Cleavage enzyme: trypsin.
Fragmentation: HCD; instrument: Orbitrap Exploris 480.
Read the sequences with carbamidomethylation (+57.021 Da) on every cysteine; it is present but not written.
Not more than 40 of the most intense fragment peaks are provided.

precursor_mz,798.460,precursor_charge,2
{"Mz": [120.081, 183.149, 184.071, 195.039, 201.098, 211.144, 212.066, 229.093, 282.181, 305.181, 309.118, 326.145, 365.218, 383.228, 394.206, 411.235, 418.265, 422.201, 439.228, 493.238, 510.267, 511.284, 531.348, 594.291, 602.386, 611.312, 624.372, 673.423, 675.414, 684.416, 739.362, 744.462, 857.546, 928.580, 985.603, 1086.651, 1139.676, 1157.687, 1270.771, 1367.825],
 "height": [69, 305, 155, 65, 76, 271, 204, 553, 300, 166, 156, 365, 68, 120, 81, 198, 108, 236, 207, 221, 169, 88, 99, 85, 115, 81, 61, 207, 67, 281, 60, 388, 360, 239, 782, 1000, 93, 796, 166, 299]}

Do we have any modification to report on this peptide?
None to report.

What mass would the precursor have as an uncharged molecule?
In daltons, 1594.905, from (m/z − 1.00728) × 2.

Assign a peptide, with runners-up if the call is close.
NNPLATGAIAAALLGTK
Confidence in the match: almost certain
Other possibilities: -

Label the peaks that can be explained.
PL-CO internal at 183.15 | a2 at 201.10 | PL internal at 211.14 | b2-NH3 at 212.07 | b2 at 229.09 | PLA internal at 282.18 | y3 at 305.18 | b3-NH3 at 309.12 | b3 at 326.15 | PLAT internal at 383.23 | a4 at 411.24 | y4 at 418.27 | b4-NH3 at 422.20 | b4 at 439.23 | b5-NH3 at 493.24 | b5 at 510.27 | PLATGA internal at 511.28 | y5 at 531.35 | b6-NH3 at 594.29 | y6 at 602.39 | b6 at 611.31 | y7 at 673.42 | y15-H2O 2+ at 675.41 | y15 2+ at 684.42 | y8 at 744.46 | y9 at 857.55 | y10 at 928.58 | y11 at 985.60 | y12 at 1086.65 | y13-H2O at 1139.68 | y13 at 1157.69 | y14 at 1270.77 | y15 at 1367.83

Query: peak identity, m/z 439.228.
The ion at m/z 439.228 is b4, corresponding to the first 4 residues (NNPL), charge 1+.

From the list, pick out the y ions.
y3, y4, y5, y6, y7, y8, y9, y10, y11, y12, y13, y14 and y15.

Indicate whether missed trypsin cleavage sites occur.
Missed cleavages: none.

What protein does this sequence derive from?
Tellurite resistance TerB family protein (RL4161, Q1MBN3, Rhizobium johnstonii), residues 36 to 52 (other genes whose proteins hold it: 3).